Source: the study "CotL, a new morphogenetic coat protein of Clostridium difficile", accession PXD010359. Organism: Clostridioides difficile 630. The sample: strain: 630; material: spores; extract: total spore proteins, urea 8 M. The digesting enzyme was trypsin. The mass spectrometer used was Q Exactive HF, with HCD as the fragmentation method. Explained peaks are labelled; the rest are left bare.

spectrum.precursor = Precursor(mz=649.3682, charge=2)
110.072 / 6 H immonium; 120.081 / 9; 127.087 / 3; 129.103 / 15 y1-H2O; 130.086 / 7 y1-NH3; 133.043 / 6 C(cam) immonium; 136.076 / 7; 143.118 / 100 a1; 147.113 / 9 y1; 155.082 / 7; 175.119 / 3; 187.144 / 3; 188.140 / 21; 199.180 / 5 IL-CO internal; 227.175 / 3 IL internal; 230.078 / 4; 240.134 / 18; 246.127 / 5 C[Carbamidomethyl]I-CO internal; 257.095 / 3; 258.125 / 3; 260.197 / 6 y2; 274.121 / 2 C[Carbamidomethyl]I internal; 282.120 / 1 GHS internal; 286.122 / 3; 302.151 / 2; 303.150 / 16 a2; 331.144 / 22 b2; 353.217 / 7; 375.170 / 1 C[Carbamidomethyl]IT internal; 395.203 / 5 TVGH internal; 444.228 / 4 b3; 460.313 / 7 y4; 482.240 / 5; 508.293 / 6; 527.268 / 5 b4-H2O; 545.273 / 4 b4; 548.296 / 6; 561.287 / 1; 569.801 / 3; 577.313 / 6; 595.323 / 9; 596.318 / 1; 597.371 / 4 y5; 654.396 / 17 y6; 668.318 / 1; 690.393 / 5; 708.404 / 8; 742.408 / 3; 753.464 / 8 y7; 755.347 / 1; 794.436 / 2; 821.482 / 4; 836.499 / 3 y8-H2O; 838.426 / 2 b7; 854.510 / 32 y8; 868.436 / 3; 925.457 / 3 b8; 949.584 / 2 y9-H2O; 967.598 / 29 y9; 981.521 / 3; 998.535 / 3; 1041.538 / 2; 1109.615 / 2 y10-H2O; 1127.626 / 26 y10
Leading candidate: [Carbamidomethyl]-IC[Carbamidomethyl]ITVGHSILK
Probability: 0.85
Other contenders: something else [0.15]
Chemical formula: C57H100N16O16S | Precursor mass error: -0.4 ppm | Explained intensity: 68% | Observed mass: 1296.722 Da | Order taken from the database: none